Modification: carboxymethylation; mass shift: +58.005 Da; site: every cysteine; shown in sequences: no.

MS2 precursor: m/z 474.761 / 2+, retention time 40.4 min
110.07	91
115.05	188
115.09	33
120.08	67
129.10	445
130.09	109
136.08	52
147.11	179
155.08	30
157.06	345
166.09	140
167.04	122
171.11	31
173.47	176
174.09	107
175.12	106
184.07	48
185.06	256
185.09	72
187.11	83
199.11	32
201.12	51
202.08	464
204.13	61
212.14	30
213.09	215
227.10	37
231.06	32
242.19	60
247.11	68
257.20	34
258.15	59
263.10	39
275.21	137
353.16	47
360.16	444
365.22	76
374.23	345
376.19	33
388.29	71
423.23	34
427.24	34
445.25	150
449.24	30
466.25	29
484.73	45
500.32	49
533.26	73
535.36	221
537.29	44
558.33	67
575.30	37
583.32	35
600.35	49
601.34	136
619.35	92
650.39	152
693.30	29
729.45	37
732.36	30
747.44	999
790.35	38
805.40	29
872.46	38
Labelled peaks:
m/z 147.11: y1
m/z 275.21: y2
m/z 388.29: y3
m/z 535.36: y4
m/z 650.39: y5
m/z 747.44: y6
m/z 374.23: y6^2+
m/z 202.08: b2
m/z 129.10: y1-H2O
m/z 130.09: y1-NH3
m/z 257.20: y2-H2O
m/z 365.22: y6-H2O^2+
m/z 184.07: b2-H2O
m/z 185.06: b2-NH3
m/z 174.09: a2
m/z 466.25: p-NH3^2+
m/z 185.09: int. PD-CO
m/z 213.09: int. PD
m/z 242.19: int. LK
m/z 263.10: int. DF
m/z 360.16: int. PDF
m/z 376.19: int. DFL
m/z 601.34: int. PDFLK
m/z 120.08: imm(F)
Top candidate: SNPDFLKK
Confidence: 99%
Molecular formula: C43H69N11O13; Monoisotopic mass: 947.5076 Da; Matched intensity: 63%; Organism: Homo sapiens

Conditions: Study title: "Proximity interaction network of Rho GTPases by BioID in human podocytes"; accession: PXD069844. Origin (species): Homo sapiens. The sample: material: immortalized podocytes, streptavidin pulldown; treatment: BioID bait Cdc42; genotype: wild type. Protein digestion was performed with trypsin. The instrument was Orbitrap Fusion.